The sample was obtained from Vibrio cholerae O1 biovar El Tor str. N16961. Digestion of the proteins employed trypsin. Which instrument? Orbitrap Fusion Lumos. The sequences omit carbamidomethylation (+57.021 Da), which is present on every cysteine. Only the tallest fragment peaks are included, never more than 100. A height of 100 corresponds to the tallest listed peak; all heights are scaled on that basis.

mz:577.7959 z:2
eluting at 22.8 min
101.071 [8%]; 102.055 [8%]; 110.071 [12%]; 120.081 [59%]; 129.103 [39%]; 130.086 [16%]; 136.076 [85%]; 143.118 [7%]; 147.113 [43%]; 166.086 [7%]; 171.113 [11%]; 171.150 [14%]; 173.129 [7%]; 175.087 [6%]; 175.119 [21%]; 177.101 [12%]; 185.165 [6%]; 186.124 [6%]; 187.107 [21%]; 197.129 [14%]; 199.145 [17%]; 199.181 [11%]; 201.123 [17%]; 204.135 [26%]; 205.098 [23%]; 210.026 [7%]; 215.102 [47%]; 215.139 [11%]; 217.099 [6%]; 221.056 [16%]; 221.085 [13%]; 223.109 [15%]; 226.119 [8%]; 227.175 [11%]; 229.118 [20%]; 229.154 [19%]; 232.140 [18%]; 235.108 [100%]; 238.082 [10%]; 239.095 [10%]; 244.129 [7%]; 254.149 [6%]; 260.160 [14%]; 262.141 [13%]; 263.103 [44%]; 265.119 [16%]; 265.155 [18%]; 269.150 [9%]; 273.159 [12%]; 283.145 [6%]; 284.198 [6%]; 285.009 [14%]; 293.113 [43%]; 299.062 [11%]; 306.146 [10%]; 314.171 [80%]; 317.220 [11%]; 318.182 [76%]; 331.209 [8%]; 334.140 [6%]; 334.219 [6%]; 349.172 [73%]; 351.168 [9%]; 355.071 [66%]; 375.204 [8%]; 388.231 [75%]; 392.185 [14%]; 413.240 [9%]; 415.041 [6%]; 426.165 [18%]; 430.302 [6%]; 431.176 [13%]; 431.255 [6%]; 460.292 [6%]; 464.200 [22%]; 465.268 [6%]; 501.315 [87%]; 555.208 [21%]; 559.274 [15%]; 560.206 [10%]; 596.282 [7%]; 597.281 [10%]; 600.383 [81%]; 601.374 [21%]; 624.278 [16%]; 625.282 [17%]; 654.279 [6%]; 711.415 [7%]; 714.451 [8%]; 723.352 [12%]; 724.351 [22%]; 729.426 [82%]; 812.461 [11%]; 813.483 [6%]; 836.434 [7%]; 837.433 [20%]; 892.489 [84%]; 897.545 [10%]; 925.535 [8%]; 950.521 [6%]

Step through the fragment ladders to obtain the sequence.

For the precursor at m/z 577.7959 in charge state 2+, the neutral mass is 1153.577 Da.

y ions, from the C-terminus, starting at water plus a proton (19.018):
y1 175.119: +156.101 = R
y2 232.140: +57.021 = G
y3 331.209: +99.069 = V
y4 388.231: +57.022 = G
y5 501.315: +113.084 = L/I
y6 600.383: +99.068 = V
y7 729.426: +129.043 = E
y8 892.489: +163.063 = Y
Intact peptide (MH+) less the final y ion: 262.10 = possibly D + F, or M + M (order not shown)

b ladder (N-terminus first), start = proton (1.007):
b2 263.103: +262.096 = possibly D + F, or M + M (order not shown)
b3 426.165: +163.062 = Y
b4 555.208: +129.043 = E
b5 654.279: +99.071 = V

Putting the steps together: [262.096 Da]YEVLGVGR. This is not a full sequence. I and L are not distinguished.

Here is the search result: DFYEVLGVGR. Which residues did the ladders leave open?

The gap of 262.096 is DF, calculated 262.095.
Its calculated mass is 1153.577 Da, and the precursor gives 1153.577.

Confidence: 99%
Peak assignments:
175.119  y1
232.140  y2
331.209  y3
388.231  y4
501.315  y5
600.383  y6
729.426  y7
892.489  y8
263.103  b2
426.165  b3
555.208  b4
654.279  b5
711.415  y7-18
235.108  a2
392.185  YEV internal
102.055  imm E
120.081  imm F
136.076  imm Y